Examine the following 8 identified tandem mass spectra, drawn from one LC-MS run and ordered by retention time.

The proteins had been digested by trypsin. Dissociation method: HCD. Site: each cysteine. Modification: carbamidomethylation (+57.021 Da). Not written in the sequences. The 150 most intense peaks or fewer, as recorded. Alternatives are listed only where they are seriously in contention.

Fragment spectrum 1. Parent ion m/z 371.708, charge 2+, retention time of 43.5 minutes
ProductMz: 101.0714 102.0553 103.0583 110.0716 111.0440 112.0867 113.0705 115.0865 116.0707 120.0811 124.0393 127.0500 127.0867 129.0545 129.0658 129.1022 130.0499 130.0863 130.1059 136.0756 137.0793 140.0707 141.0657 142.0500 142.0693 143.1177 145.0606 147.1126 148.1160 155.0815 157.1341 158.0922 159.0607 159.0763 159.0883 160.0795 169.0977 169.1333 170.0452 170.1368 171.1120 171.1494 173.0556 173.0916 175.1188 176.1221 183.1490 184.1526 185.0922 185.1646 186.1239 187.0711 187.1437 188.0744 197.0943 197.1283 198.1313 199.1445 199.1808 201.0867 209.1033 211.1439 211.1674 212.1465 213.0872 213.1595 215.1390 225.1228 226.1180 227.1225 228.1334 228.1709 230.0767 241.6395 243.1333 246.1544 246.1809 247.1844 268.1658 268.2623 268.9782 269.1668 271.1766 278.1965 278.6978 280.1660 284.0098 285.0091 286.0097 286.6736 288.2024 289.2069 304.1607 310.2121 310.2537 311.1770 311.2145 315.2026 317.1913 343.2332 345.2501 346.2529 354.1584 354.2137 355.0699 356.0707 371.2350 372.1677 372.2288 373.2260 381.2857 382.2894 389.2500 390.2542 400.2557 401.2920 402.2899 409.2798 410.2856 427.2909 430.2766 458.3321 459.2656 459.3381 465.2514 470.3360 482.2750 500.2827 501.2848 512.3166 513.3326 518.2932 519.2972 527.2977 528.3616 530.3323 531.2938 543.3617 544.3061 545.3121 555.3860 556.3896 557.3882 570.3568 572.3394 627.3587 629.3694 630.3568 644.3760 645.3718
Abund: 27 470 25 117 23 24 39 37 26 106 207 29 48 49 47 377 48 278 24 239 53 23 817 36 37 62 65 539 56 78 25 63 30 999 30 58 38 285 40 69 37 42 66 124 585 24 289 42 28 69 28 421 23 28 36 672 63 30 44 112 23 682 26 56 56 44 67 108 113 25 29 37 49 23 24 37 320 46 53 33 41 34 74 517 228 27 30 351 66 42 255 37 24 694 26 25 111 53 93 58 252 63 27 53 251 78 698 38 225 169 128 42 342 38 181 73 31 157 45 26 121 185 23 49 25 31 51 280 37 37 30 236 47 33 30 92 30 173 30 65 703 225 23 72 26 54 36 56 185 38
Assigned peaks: 147.1126 (y1 +K); 246.1809 (y2 +V); 343.2332 (y3 +P); 400.2557 (y4 +G); 570.3568 (y6 +GL); 173.0556 (b2 +DG); 230.0767 (b3 +G); 129.1022 (y1-H2O); 130.0863 (y1-NH3); 228.1709 (y2-H2O); 145.0606 (a2); 130.1059 (y1-H2O isotope); 148.1160 (y1 isotope); 247.1844 (y2 isotope)
Peptide: DGGLGPVK (90%)
Share of listed intensity explained: 11% | Measured neutral mass: 741.401 Da

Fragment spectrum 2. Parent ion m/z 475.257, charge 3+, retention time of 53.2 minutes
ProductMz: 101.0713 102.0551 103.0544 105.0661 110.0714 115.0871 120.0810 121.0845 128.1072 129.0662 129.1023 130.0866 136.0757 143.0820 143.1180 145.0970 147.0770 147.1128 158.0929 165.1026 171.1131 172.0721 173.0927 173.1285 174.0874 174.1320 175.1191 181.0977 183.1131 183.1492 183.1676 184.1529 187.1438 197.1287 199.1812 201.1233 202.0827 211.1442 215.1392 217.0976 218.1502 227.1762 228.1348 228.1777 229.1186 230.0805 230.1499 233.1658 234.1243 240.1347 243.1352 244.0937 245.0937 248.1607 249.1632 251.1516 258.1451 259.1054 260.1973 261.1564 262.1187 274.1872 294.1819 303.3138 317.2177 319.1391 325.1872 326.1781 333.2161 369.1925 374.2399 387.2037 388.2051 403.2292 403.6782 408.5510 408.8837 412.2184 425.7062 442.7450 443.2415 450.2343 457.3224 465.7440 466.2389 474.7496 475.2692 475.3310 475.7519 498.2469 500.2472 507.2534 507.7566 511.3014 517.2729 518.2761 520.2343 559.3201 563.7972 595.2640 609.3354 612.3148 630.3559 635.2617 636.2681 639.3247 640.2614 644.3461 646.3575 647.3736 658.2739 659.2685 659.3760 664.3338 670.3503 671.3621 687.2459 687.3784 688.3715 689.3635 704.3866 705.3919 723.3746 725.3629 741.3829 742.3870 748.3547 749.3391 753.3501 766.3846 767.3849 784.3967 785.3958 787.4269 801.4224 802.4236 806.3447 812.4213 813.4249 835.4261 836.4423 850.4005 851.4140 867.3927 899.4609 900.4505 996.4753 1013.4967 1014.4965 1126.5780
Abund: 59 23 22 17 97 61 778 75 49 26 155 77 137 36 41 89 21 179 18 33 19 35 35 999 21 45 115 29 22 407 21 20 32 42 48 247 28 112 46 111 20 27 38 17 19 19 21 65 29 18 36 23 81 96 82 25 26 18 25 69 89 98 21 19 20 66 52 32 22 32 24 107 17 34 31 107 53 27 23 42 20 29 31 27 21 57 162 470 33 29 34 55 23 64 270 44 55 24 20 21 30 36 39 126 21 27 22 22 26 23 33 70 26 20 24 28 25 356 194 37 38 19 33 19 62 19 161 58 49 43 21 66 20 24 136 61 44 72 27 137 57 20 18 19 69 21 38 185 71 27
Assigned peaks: 147.1128 (y1 +K); 261.1564 (y2 +N); 374.2399 (y3 +L); 511.3014 (y4 +H); 741.3829 (y6 +TE); 812.4213 (y7 +A); 899.4609 (y8 +S); 450.2343 (y8++); 1013.4967 (y9 +N); 507.2534 (y9++); 1126.5780 (y10 +I); 563.7972 (y10++); 612.3148 (y11++ +P); 408.5510 (y11+++); 201.1233 (b2 +SI); 639.3247 (b12++); 129.1023 (y1-H2O); 130.0866 (y1-NH3); 723.3746 (y6-H2O); 996.4753 (y9-NH3); 498.2469 (y9-H2O++); 183.1131 (b2-H2O); 173.1285 (a2); 325.1872 (PIN internal); 412.2184 (PINS internal); 102.0551 (imm E); 110.0714 (imm H); 174.1320 (a2 isotope); 408.8837 (y11+++ isotope); 507.7566 (y9++ isotope); 742.3870 (y6 isotope); 813.4249 (y7 isotope); 1014.4965 (y9 isotope)
Peptide: SIPINSATEHLNK (99%)
Share of listed intensity explained: 29% | Measured neutral mass: 1422.749 Da

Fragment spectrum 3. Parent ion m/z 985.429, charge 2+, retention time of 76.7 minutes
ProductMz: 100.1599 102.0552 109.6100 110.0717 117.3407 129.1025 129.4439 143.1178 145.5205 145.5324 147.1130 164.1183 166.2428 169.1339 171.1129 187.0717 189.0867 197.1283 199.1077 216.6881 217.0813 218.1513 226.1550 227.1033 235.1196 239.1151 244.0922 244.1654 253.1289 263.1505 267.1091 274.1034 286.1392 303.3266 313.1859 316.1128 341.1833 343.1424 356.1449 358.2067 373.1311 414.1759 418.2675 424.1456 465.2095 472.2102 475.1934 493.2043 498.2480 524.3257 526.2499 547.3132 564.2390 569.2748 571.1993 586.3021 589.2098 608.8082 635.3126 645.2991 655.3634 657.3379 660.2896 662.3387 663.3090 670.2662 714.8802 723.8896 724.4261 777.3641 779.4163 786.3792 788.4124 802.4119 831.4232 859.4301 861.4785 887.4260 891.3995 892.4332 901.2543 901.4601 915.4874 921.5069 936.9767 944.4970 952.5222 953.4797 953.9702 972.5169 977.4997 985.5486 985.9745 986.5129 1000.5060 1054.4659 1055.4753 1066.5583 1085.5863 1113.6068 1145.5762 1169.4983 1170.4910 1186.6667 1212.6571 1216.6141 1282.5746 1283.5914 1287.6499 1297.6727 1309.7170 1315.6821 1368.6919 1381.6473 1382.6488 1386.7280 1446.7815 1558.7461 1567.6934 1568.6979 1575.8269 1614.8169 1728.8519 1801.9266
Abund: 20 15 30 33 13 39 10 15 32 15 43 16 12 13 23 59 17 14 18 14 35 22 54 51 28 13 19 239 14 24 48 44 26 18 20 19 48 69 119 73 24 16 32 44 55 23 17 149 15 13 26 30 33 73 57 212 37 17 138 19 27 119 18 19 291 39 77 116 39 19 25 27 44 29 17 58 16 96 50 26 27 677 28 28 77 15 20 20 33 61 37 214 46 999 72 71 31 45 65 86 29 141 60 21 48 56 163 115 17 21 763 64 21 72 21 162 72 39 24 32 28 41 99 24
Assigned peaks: 147.1130 (y1 +K); 218.1513 (y2 +A); 418.2675 (y4 +SL); 547.3132 (y5 +E); 662.3387 (y6 +D); 777.3641 (y7 +D); 891.3995 (y8 +N); 1054.4659 (y9 +Y); 1169.4983 (y10 +D); 1282.5746 (y11 +I); 1381.6473 (y12 +V); 1567.6934 (y14 +GE); 217.0813 (b2 +SE); 274.1034 (b3 +G); 589.2098 (b6 +EGE); 129.1025 (y1-H2O); 645.2991 (y6-NH3); 571.1993 (b6-H2O); 670.2662 (b7-H2O); 189.0867 (a2); 102.0552 (imm E); 1055.4753 (y9 isotope); 1382.6488 (y12 isotope); 1568.6979 (y14 isotope)
Peptide: SEGEGEVIDYNDDESLAK (90%)
Share of listed intensity explained: 13% | Measured neutral mass: 1968.843 Da

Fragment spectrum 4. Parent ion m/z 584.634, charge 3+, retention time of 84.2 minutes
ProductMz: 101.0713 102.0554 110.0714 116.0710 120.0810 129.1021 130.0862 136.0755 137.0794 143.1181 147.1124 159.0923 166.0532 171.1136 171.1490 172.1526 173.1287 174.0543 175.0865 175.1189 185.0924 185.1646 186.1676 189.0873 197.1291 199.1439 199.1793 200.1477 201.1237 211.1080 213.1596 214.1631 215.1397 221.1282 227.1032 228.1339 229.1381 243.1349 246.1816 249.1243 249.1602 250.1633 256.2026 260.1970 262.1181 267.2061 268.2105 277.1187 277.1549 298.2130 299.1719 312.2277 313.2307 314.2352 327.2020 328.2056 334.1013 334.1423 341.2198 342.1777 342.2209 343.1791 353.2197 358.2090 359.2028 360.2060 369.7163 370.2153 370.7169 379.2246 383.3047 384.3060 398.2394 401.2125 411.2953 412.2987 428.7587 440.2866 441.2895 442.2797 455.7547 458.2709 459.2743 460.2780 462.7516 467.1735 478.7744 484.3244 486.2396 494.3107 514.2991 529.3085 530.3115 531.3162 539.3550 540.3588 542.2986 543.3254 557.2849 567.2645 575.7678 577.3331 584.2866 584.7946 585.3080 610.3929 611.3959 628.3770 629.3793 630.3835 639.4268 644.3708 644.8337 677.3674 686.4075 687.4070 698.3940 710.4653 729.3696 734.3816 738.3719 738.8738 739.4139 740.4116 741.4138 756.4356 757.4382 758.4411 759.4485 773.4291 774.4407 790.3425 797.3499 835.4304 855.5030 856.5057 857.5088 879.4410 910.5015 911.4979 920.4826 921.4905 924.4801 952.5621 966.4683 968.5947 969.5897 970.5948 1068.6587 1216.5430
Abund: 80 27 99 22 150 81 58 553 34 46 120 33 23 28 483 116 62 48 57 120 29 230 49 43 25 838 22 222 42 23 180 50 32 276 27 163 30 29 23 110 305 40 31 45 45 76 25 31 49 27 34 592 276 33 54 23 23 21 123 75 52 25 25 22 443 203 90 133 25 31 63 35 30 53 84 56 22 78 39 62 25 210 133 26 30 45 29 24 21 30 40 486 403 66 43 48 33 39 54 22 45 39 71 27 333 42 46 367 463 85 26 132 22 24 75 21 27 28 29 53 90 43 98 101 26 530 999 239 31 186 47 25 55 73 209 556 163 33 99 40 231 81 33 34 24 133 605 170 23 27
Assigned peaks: 147.1124 (y1 +K); 260.1970 (y2 +L); 686.4075 (y6); 910.5015 (y8 +HS); 455.7547 (y8++); 738.3719 (y13++); 277.1549 (b2 +YL); 129.1021 (y1-H2O); 130.0862 (y1-NH3); 729.3696 (y13-H2O++); 249.1602 (a2); 102.0554 (imm E); 110.0714 (imm H); 136.0755 (imm Y); 137.0794 (imm Y isotope); 250.1633 (a2 isotope); 687.4070 (y6 isotope); 738.8738 (y13++ isotope); 911.4979 (y8 isotope)
Peptide: YLSTYDVHSPSELLK (90%)
Share of listed intensity explained: 11% | Measured neutral mass: 1750.880 Da
Likely also present: VVLVQVAVPSR, charge 2, m/z 583.86; its peaks: 175.1189 (y1); 199.1439 (b2); 312.2277 (b3); 359.2028 (y3); 411.2953 (b4); 458.2709 (y4); 529.3085 (y5); 539.3550 (b5); 628.3770 (y6); 756.4356 (y7); 855.5030 (y8); 968.5947 (y9)

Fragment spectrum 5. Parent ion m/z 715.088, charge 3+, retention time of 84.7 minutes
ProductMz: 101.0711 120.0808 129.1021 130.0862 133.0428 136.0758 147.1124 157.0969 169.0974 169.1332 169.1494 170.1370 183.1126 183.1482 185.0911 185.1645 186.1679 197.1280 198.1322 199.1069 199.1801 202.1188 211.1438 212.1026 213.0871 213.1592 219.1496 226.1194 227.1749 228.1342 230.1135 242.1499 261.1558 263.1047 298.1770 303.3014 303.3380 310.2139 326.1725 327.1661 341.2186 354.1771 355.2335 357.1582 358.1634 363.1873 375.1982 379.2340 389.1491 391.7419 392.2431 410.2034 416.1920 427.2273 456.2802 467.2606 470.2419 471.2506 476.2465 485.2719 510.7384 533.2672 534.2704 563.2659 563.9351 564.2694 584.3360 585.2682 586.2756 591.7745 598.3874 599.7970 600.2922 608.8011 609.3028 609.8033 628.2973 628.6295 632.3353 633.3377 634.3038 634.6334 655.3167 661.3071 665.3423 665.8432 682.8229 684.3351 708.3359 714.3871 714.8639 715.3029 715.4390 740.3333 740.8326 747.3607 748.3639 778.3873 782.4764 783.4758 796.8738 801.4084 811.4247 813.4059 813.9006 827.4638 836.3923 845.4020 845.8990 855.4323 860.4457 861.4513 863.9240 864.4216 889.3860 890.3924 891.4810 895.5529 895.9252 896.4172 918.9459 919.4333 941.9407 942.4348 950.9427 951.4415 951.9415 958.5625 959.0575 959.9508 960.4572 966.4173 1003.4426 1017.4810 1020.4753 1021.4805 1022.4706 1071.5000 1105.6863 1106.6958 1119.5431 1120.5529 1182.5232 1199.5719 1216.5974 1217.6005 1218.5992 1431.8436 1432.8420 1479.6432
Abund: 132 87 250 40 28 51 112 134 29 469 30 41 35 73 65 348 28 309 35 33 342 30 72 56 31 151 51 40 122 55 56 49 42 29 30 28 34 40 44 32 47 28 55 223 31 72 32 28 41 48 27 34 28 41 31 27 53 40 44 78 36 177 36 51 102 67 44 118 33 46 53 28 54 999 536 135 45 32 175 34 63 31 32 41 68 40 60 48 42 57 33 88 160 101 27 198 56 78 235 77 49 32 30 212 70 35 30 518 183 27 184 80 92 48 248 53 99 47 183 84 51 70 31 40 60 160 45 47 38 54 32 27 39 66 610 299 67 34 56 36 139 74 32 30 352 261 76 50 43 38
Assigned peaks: 147.1124 (y1 +K); 598.3874 (y6); 782.4764 (y8 +PS); 391.7419 (y8++); 895.5529 (y9 +L); 1105.6863 (y11 +PI); 1431.8436 (y14 +PQT); 958.5625 (y19++); 157.0969 (b2 +GV); 228.1342 (b3 +A); 130.0862 (y1-NH3); 129.1021 (a2); 101.0711 (imm Q); 392.2431 (y8++ isotope); 783.4758 (y8 isotope); 959.0575 (y19++ isotope); 1106.6958 (y11 isotope); 1432.8420 (y14 isotope)
Peptide: GVAPTASKPQTPILPSPALAVK (90%)
Share of listed intensity explained: 10% | Measured neutral mass: 2142.242 Da

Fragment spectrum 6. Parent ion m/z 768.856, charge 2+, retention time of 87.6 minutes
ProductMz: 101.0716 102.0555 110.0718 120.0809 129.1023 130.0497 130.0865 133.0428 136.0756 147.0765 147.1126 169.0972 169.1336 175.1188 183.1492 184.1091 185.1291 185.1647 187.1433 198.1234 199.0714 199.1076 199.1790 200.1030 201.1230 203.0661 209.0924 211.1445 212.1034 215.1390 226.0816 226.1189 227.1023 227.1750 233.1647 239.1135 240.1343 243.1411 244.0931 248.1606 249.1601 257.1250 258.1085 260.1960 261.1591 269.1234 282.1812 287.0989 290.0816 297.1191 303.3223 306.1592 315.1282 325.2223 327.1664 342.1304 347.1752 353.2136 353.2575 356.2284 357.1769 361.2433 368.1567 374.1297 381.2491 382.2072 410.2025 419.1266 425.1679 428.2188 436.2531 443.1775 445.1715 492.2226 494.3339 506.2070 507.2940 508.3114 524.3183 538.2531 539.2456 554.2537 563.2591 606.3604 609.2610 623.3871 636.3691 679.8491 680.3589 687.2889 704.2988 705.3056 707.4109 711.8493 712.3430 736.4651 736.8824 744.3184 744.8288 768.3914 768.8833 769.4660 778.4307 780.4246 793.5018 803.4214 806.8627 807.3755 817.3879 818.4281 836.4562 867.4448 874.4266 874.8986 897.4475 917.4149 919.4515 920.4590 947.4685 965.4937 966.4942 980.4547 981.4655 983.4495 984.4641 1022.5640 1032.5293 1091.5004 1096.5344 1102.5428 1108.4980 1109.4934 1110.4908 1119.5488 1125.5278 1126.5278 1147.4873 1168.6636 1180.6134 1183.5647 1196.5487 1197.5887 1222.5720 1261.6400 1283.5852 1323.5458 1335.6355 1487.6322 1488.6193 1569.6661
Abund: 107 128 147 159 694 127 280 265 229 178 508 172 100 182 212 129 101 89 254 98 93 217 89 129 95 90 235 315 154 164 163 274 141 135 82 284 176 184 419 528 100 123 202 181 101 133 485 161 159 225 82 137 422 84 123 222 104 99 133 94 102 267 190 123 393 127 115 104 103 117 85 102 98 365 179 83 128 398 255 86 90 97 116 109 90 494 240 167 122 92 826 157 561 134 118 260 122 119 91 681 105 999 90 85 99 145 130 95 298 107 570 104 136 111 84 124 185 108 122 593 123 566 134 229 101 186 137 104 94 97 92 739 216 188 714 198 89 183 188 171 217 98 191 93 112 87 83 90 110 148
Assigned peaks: 175.1188 (y1 +R); 306.1592 (y2 +M); 492.2226 (y4 +GE); 704.2988 (y6 +PD); 817.3879 (y7 +L); 980.4547 (y8 +Y); 1109.4934 (y9 +E); 1222.5720 (y10 +I); 244.0931 (b2 +EN); 315.1282 (b3 +A); 428.2188 (b4 +I); 226.0816 (b2-H2O); 297.1191 (b3-H2O); 410.2025 (b4-H2O); 539.2456 (b5-H2O); 102.0555 (a1); 136.0756 (imm Y); 705.3056 (y6 isotope); 981.4655 (y8 isotope); 1110.4908 (y9 isotope)
Peptide: ENAIEYLPDGEMR (99%)
Share of listed intensity explained: 19% | Measured neutral mass: 1535.697 Da

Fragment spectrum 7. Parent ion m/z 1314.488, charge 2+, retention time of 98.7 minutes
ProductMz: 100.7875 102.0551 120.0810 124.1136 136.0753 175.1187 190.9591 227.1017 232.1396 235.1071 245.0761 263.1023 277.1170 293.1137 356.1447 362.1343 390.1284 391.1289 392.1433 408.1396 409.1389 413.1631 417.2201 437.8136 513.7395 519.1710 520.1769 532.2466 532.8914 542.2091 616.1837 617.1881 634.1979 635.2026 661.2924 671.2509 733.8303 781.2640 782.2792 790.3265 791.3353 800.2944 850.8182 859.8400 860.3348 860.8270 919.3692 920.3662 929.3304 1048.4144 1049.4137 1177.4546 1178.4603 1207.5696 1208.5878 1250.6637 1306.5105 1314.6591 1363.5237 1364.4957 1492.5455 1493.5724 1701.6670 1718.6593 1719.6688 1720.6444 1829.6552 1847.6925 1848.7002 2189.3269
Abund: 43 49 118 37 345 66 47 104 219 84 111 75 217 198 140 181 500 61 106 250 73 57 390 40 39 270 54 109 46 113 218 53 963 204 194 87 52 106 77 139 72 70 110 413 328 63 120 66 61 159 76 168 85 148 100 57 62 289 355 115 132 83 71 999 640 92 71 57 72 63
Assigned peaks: 175.1187 (y1 +R); 232.1396 (y2 +G); 417.2201 (y4 +GQ); 532.2466 (y5 +D); 661.2924 (y6 +E); 790.3265 (y7 +E); 919.3692 (y8 +E); 1048.4144 (y9 +E); 1177.4546 (y10 +E); 1306.5105 (y11 +E); 1363.5237 (y12 +G); 1718.6593 (y15 +PEE); 859.8400 (y15++); 1847.6925 (y16 +E); 390.1284 (b3 +(pyro)-QDY); 519.1710 (b4 +E); 634.1979 (b5 +D); 781.2640 (b6 +F); 850.8182 (y15-H2O++); 616.1837 (b5-H2O); 362.1343 (a3); 227.1017 (EP internal); 235.1071 (DF-CO internal); 245.0761 (ED internal); 263.1023 (DF internal); 277.1170 (FE internal); 293.1137 (YE internal); 356.1447 (EPE internal); 392.1433 (EDF internal); 408.1396 (DYE internal); 413.1631 (PEEG internal); 542.2091 (PEEGE internal); 671.2509 (PEEGEE internal); 102.0551 (imm E); 120.0810 (imm F); 136.0753 (imm Y); 391.1289 (b3 isotope); 409.1389 (DYE internal isotope); 520.1769 (b4 isotope); 617.1881 (b5-H2O isotope); 635.2026 (b5 isotope); 791.3353 (y7 isotope); 860.3348 (y15++ isotope); 920.3662 (y8 isotope); 1049.4137 (y9 isotope); 1178.4603 (y10 isotope); 1719.6688 (y15 isotope); 1848.7002 (y16 isotope)
Peptide: (pyro)-QDYEDFEPEEGEEEEEEDGQGR (99%)
Share of listed intensity explained: 84% | Measured neutral mass: 2626.961 Da

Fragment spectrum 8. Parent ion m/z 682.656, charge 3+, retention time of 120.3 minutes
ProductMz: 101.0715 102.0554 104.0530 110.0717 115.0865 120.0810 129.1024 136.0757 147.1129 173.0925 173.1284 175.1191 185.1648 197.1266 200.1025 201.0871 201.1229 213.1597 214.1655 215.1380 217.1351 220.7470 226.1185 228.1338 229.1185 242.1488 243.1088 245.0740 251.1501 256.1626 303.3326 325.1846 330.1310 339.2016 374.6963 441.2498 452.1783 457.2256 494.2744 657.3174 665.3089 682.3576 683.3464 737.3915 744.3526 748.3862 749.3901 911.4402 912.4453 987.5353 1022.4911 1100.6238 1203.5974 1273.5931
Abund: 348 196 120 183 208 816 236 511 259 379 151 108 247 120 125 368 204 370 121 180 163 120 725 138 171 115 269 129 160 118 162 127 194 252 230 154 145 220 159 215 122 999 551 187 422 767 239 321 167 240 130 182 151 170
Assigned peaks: 147.1129 (y1 +K); 748.3862 (y6); 374.6963 (y6++); 911.4402 (y7 +Y); 1273.5931 (y10 +FSQ); 201.0871 (b2 +AE); 330.1310 (b3 +E); 129.1024 (y1-H2O); 1022.4911 (y8-NH3); 173.0925 (a2); 101.0715 (imm Q); 102.0554 (imm E); 104.0530 (imm M); 120.0810 (imm F); 136.0757 (imm Y); 749.3901 (y6 isotope); 912.4453 (y7 isotope)
Peptide: AEEIMAQFSQYPFDLEK (90%)
Share of listed intensity explained: 39% | Measured neutral mass: 2044.946 Da